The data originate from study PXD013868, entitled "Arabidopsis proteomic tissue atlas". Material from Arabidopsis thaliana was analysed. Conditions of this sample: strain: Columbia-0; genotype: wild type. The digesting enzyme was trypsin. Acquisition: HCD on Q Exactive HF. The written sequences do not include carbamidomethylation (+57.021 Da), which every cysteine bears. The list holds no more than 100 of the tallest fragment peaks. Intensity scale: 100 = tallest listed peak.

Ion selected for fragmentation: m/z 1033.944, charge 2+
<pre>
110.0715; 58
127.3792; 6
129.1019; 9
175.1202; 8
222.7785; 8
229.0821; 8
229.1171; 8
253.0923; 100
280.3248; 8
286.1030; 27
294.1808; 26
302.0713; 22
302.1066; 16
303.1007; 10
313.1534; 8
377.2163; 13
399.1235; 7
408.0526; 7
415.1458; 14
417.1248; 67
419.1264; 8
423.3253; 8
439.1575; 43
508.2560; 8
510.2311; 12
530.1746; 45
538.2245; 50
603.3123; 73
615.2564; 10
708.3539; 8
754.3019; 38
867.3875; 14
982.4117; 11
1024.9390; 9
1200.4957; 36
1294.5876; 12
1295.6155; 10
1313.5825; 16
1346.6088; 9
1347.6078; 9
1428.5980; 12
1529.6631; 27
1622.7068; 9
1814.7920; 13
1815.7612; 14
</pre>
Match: HDGEVTDLSMCQWMTTR
Conf.: near certain, 99%
PTMs: only the fixed ones
Molecular formula: C84H131N25O30S3
Theoretical neutral mass: 2065.8656 Da
Bonds covered: 10 of 16
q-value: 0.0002
Order not shown by the fragments: H1-D2, G3-E4, S9-M10, C11-W13
Fragment assignments: [(110.0715, "H immonium"), (175.1202, "y1"), (229.1171, "internal-EV"), (253.0923, "b2"), (377.2163, "y3"), (439.1575, "b4"), (508.2560, "y4"), (510.2311, "a5"), (538.2245, "b5"), (754.3019, "b7"), (867.3875, "b8"), (982.4117, "y7"), (1024.9390, "precursor-H2O++"), (1200.4957, "y9"), (1313.5825, "y10"), (1428.5980, "y11"), (1529.6631, "y12"), (1814.7920, "y15")]